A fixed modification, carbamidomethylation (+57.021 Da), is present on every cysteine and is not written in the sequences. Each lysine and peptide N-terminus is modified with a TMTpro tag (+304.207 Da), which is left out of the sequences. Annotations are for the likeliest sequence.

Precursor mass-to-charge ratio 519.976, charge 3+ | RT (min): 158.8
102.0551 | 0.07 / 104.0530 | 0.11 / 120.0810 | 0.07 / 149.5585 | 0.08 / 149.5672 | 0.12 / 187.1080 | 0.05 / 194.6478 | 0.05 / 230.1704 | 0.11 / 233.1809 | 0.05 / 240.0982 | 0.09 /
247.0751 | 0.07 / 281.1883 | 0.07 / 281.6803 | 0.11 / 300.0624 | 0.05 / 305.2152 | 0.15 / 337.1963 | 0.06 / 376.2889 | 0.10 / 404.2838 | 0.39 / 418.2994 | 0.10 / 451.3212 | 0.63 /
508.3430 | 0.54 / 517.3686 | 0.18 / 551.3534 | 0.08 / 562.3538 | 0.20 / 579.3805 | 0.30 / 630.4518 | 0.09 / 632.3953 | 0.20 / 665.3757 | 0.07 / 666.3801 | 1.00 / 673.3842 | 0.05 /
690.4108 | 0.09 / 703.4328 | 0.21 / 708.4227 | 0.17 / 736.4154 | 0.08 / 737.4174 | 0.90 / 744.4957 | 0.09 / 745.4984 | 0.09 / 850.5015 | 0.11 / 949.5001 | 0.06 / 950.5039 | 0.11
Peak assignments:
- y1, 451.3212
- y2, 579.3805
- y3, 708.4227
- b1, 404.2838
- b2, 551.3534
- b3, 666.3801
- b4, 737.4174
- b5, 850.5015
- y2-NH3, 562.3538
- y2-NH3++, 281.6803
- y3-H2O, 690.4108
- a1, 376.2889
- imm(E), 102.0551
- imm(F), 120.0810
- cleaved tag, 305.2152
Likeliest peptide: VFDAIEQK - very strong, 99%
Formula: C59[13C]14H118N12[15N]4O20 | Calculated monoisotopic mass: 1556.9059 Da | Share of listed intensity explained: 61% | Bond coverage: 7 of 7 | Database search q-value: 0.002 | Species: Mus musculus | Precursor neutral mass: 1556.906 Da

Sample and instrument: Material from Mus musculus was analysed. Peptides were produced with trypsin as the protease. The measurements used Orbitrap Fusion as the mass spectrometer and HCD for fragmentation.